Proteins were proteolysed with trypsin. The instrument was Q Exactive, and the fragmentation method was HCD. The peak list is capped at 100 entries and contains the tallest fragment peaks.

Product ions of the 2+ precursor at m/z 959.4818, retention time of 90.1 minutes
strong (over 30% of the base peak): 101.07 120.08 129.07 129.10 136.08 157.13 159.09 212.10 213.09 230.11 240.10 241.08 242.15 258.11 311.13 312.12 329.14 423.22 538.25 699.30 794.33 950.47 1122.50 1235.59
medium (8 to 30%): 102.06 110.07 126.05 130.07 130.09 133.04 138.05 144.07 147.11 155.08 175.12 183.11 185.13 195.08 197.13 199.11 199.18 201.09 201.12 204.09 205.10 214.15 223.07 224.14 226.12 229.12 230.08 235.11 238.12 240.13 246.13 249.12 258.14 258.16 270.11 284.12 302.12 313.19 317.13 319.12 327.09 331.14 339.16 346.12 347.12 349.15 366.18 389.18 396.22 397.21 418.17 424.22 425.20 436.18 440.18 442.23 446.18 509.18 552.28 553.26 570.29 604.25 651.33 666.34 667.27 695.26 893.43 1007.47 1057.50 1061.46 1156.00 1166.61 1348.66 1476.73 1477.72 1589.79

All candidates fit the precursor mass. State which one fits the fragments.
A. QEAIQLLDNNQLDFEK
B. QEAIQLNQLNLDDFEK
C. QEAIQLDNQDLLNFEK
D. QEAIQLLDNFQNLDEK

Final answer: A, QEAIQLLDNNQLDFEK. The number of matched b and y ions is 14 for A, 11 for B, 10 for C and 12 for D.

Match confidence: very high
Fragment ions: 101.07 [a1] | 102.06 [Imm-E] | 120.08 [Imm-F] | 129.10 [y1-H2O] | 130.09 [y1-NH3] | 147.11 [y1] | 157.13 [AI-CO internal] | 185.13 [AI internal] | 201.09 [EA internal] | 201.12 [LD-CO internal] | 214.15 [IQ-CO internal] | 229.12 [LD internal] | 230.08 [DN internal] | 230.11 [a2] | 240.10 [b2-H2O] | 241.08 [b2-NH3] | 242.15 [IQ internal] | 258.11 [b2] | 258.14 [y2-H2O] | 311.13 [b3-H2O] | 312.12 [b3-NH3] | 313.19 [AIQ internal] | 329.14 [b3] | 423.22 [y3] | 424.22 [b4-H2O] | 425.20 [b4-NH3] | 442.23 [b4] | 538.25 [y4] | 552.28 [b5-H2O] | 553.26 [b5-NH3] | 570.29 [b5] | 651.33 [y5] | 666.34 [b6-NH3] | 893.43 [y7] | 950.47 [precursor-H2O 2+] | 1007.47 [y8] | 1122.50 [y9] | 1235.59 [y10] | 1348.66 [y11] | 1476.73 [y12] | 1477.72 [b13-H2O]